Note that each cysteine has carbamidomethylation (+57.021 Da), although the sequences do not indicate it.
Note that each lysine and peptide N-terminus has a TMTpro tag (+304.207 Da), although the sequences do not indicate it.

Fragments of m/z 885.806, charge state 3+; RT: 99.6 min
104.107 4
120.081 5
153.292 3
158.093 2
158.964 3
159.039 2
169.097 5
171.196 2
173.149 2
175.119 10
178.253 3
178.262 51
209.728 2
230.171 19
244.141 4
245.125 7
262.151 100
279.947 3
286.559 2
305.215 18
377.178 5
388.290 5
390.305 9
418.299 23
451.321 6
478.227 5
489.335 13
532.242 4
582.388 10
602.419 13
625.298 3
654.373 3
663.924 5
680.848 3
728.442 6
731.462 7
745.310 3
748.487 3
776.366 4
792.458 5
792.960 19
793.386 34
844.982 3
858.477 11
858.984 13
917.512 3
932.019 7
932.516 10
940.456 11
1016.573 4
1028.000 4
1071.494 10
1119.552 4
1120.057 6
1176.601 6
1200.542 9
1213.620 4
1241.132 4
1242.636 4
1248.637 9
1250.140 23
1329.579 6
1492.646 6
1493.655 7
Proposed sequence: LALEKYEEMFPAFTDSR - 0.99
Chemical formula: C109[13C]14H189N23[15N]4O35S; Theoretical neutral mass: 2654.3911 Da; Intensity explained: 69%; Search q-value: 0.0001; From protein: Beta-soluble NSF attachment protein (Napb, P28663); Position in protein: 223-239; Species: Mus musculus; Measured neutral mass: 2654.396 Da
Assignments: 262.151: y2, 793.386: y7, 418.299: b1, 792.960: b8 2+, 305.215: cleaved tag, 858.984: b9 2+ isotope, 489.335: b2, 602.419: b3, 858.477: b9 2+, 940.456: y8, 582.388: b5 2+, 1071.494: y9, 932.516: b10 2+ isotope, 175.119: y1, 390.305: a1, 1200.542: y10, 731.462: b4, 932.019: b10 2+, 245.125: y2-NH3, 1493.655: y12 isotope, 1329.579: y11, 728.442: b7 2+, 1492.646: y12, 1120.057: y16 2+ isotope, 478.227: y4, 663.924: b6 2+, 377.178: y3, 120.081: imm(F), 169.097: internal-PA, 1241.132: b16 2+, 776.366: y7-NH3, 532.242: internal-PAFTD, 244.141: y2-H2O, 1119.552: y16 2+, 625.298: y5, 158.093: y1-NH3

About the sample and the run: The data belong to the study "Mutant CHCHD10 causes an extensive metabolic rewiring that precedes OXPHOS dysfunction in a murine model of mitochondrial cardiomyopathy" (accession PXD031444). The sample was obtained from Mus musculus. Conditions of this sample: material: heart. Proteins were digested with trypsin. The peptide ions were fragmented by HCD; the mass spectrometer was Orbitrap Fusion Lumos.